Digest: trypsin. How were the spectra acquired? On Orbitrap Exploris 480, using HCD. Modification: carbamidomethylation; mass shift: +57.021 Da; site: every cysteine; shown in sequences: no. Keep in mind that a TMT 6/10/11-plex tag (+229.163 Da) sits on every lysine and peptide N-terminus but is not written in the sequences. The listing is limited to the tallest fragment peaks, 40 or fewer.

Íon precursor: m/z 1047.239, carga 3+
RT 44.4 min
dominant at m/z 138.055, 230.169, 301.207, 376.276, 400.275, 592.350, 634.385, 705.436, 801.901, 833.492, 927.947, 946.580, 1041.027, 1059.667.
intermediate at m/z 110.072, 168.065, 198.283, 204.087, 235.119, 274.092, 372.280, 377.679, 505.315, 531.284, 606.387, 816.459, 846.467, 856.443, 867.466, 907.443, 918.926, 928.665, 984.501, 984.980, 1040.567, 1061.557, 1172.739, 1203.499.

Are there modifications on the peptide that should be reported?
No, nothing to report.

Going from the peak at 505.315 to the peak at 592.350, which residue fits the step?
A gap of 87.035 fits serine (S), residue mass 87.032.

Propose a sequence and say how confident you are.
AVPHPDSQPDTIDHDLLLLQLSEK
Assignment confidence: near certain, 99%

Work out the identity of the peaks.
H immonium 110.07; tag ion 230.17; int. PH 235.12; b(1) 301.21; a(2) 372.28; y(1) 376.28; b(2) 400.28; y(2) 505.32; b(8)++ 531.28; y(3) 592.35; b(4) 634.39; y(4) 705.44; b(13)++ 801.90; y(5)-NH3 816.46; y(5) 833.49; b(6) 846.47; b(15)++ 927.95; y(6) 946.58; b(17)++ 1041.03; y(7) 1059.67; b(8) 1061.56; y(8) 1172.74

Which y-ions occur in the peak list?
y1, y2, y3, y4, y5, y6, y7 and y8.

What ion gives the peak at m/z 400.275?
The peak at m/z 400.275 is b(2): the first 2 residues (AV), charge 1+.